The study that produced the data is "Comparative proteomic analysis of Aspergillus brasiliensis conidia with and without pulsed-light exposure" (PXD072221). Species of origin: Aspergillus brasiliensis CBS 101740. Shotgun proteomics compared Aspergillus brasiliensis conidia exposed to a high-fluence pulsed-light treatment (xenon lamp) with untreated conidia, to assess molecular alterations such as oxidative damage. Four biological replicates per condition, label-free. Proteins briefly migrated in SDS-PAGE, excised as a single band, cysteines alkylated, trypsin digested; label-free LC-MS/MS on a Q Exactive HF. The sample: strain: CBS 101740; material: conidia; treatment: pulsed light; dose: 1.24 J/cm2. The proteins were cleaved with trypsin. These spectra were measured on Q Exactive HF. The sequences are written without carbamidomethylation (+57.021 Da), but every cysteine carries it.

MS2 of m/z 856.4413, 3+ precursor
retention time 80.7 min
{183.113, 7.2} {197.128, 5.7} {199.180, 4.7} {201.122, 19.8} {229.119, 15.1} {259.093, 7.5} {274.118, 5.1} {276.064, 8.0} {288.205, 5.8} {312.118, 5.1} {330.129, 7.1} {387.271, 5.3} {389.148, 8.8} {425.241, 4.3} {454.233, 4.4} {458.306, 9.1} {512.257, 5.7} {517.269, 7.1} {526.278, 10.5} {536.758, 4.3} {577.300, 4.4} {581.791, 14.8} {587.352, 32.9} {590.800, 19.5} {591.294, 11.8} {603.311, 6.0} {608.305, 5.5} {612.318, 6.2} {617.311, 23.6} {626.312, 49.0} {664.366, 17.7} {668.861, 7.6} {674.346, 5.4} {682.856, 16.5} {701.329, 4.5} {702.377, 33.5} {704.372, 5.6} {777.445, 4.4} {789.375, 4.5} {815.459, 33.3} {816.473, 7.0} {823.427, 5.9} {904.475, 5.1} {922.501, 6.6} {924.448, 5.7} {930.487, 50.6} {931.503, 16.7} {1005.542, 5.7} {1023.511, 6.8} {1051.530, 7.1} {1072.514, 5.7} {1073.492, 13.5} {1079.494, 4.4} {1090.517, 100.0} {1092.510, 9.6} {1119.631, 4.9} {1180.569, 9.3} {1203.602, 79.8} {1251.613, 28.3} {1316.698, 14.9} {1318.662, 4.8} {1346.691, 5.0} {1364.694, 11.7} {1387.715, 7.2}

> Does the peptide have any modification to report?
No, none to report.

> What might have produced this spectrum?
EVVKHETVEEAILCDIDEAVIR (very strong)

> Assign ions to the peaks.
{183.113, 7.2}[?] {197.128, 5.7}[?] {199.180, 4.7}[?] {201.122, 19.8}[a(2)] {229.119, 15.1}[b(2)] {259.093, 7.5}[EE internal] {274.118, 5.1}[?] {276.064, 8.0}[CD internal] {288.205, 5.8}[y(2)] {312.118, 5.1}[EEA-H2O internal] {330.129, 7.1}[EEA internal] {387.271, 5.3}[y(3)] {389.148, 8.8}[LCD internal] {425.241, 4.3}[?] {454.233, 4.4}[?] {458.306, 9.1}[y(4)] {512.257, 5.7}[?] {517.269, 7.1}[b(9)-H2O^2+] {526.278, 10.5}[b(9)^2+] {536.758, 4.3}[y(9)-H2O^2+] {577.300, 4.4}[?] {581.791, 14.8}[b(10)-H2O^2+] {587.352, 32.9}[y(5)] {590.800, 19.5}[b(10)^2+] {591.294, 11.8}[?] {603.311, 6.0}[?] {608.305, 5.5}[?] {612.318, 6.2}[?] {617.311, 23.6}[b(11)-H2O^2+] {626.312, 49.0}[b(11)^2+] {664.366, 17.7}[?] {668.861, 7.6}[?] {674.346, 5.4}[b(12)-NH3^2+] {682.856, 16.5}[b(12)^2+] {701.329, 4.5}[?] {702.377, 33.5}[y(6)] {704.372, 5.6}[b(6)-H2O] {777.445, 4.4}[?] {789.375, 4.5}[?] {815.459, 33.3}[y(7)] {816.473, 7.0}[?] {823.427, 5.9}[b(7)] {904.475, 5.1}[b(8)-H2O] {922.501, 6.6}[b(8)] {924.448, 5.7}[b(16)-H2O^2+] {930.487, 50.6}[y(8)] {931.503, 16.7}[?] {1005.542, 5.7}[?] {1023.511, 6.8}[?] {1051.530, 7.1}[b(9)] {1072.514, 5.7}[y(9)-H2O] {1073.492, 13.5}[y(9)-NH3] {1079.494, 4.4}[?] {1090.517, 100.0}[y(9)] {1092.510, 9.6}[?] {1119.631, 4.9}[?] {1180.569, 9.3}[b(10)] {1203.602, 79.8}[y(10)] {1251.613, 28.3}[b(11)] {1316.698, 14.9}[y(11)] {1318.662, 4.8}[?] {1346.691, 5.0}[b(12)-H2O] {1364.694, 11.7}[b(12)] {1387.715, 7.2}[y(12)]

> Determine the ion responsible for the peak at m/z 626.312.
The signal at m/z 626.312 corresponds to b(11)^2+, namely the first 11 residues (EVVKHETVEEA), charge 2+.

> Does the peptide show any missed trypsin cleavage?
1, namely after K4.